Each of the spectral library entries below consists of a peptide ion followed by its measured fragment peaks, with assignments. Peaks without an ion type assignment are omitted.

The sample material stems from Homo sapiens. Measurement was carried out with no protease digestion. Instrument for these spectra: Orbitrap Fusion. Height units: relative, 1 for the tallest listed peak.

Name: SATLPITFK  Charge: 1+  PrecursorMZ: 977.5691
718.449 | 0.037 y6
666.376 | 0.026 b7-H2O
605.367 | 1.000 y5
587.356 | 0.124 y5-H2O
565.333 | 0.020 b6-H2O
508.313 | 0.060 y4
470.261 | 0.100 b5
459.261 | 0.062 internal PITF
452.252 | 0.109 b5-H2O
442.265 | 0.026 a5
425.277 | 0.018 internal TLPI
395.229 | 0.425 y3
377.217 | 0.023 y3-H2O
373.208 | 0.048 b4
355.198 | 0.125 b4-H2O
345.214 | 0.021 a4
312.192 | 0.309 internal TLP
294.181 | 0.288 y2
276.171 | 0.012 y2-H2O
260.124 | 0.242 b3
249.123 | 0.020 internal TF
221.129 | 0.064 internal TF-CO
215.139 | 0.032 internal TL
211.144 | 0.176 internal LP
187.144 | 0.013 internal TL-CO
183.149 | 0.152 internal LP-CO
159.077 | 0.060 b2
147.112 | 0.100 y1
Estimated confidence: 0.99

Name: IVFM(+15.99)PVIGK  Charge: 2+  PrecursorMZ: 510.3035
906.513 | 0.179 y8
842.515 | 0.138 y8-CH4SO
807.444 | 0.555 y7
743.446 | 0.486 y7-CH4SO
660.378 | 0.231 y6
604.320 | 0.082 b5
596.376 | 0.110 y6-CH4SO
576.325 | 0.031 a5
540.323 | 0.067 b5-CH4SO
513.340 | 1.000 y5
491.235 | 0.127 internal VFM(+15.99)P
416.289 | 0.046 y4
404.227 | 0.036 y7++
394.180 | 0.033 internal VFM(+15.99)
367.234 | 0.043 internal PVIG
344.165 | 0.079 internal M(+15.99)PV
317.219 | 0.361 y3
310.213 | 0.135 internal PVI
295.112 | 0.364 internal FM(+15.99)
247.146 | 0.037 internal VF
219.150 | 0.026 internal VF-CO
213.160 | 0.261 b2
204.135 | 0.149 y2
197.129 | 0.228 internal PV
185.165 | 0.691 a2
169.134 | 0.125 internal PV-CO
147.113 | 0.064 y1
130.087 | 0.039 y1-NH3
129.103 | 0.192 y1-H2O
120.081 | 0.197 imm. F
Estimated confidence: 0.99

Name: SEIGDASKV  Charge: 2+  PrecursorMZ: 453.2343
800.417 | 0.018 y8-H2O
689.384 | 0.421 y7
671.375 | 0.040 y7-H2O
576.300 | 0.644 y6
558.290 | 0.076 y6-H2O
519.280 | 0.099 y5
501.268 | 0.017 y5-H2O
404.251 | 0.206 y4
386.241 | 0.038 y4-H2O
369.177 | 0.013 b4-H2O
357.177 | 0.055 internal IGDA
333.214 | 0.200 y3
331.125 | 0.144 internal GDAS
315.203 | 0.038 y3-H2O
312.156 | 0.034 b3-H2O
287.172 | 0.051 internal ASK
286.141 | 0.160 internal IGD
274.104 | 0.027 internal DAS
269.161 | 0.042 internal ASK-H2O
246.182 | 0.319 y2
244.094 | 0.114 internal GDA
229.155 | 0.057 y2-NH3
217.082 | 0.757 b2
216.135 | 0.425 internal SK
199.072 | 0.021 b2-H2O
189.087 | 1.000 a2
187.072 | 0.024 internal DA
173.056 | 0.046 internal GD
171.113 | 0.051 internal IG
159.077 | 0.093 internal AS
143.118 | 0.018 internal IG-CO
141.066 | 0.014 internal AS-H2O
118.086 | 0.019 y1
102.055 | 0.056 imm. E
Estimated confidence: 0.99

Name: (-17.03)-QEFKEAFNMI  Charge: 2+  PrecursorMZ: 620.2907
977.442 | 0.813 b8
960.413 | 0.352 b8-NH3
863.398 | 0.644 b7
716.327 | 0.954 b6
688.333 | 0.177 a6
645.290 | 0.810 b5
627.279 | 0.570 b5-H2O
464.197 | 0.132 internal AFNM
333.154 | 0.115 internal AFN
276.171 | 0.172 internal FK
263.143 | 0.134 y2
262.119 | 0.184 internal FN
246.091 | 0.102 internal NM
219.112 | 0.075 internal AF
218.097 | 0.115 internal NM-CO
201.087 | 0.089 internal EA
173.092 | 0.065 internal EA-CO
132.102 | 0.563 y1
120.081 | 0.801 imm. F
104.053 | 1.000 imm. M
Estimated confidence: 0.95

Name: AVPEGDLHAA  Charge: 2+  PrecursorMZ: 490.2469
809.381 | 0.414 y8
791.367 | 0.034 y8-H2O
712.326 | 0.597 y7
694.317 | 0.259 y7-H2O
649.295 | 0.413 internal PEGDLH
583.285 | 0.678 y6
565.273 | 0.035 y6-H2O
526.260 | 0.035 y5
512.235 | 0.769 internal PEGDL
423.200 | 0.259 internal GDLH
411.236 | 0.283 y4
405.193 | 0.641 y8++
399.152 | 0.718 internal PEGD
396.189 | 0.072 y8-H2O++
366.179 | 0.029 internal DLH
322.188 | 0.135 internal LHA
302.099 | 0.044 internal EGD
298.152 | 0.634 y3
284.125 | 0.039 internal PEG
171.113 | 0.181 b2
161.092 | 0.157 y2
143.118 | 0.958 a2
110.071 | 1.000 imm. H
Estimated confidence: 0.99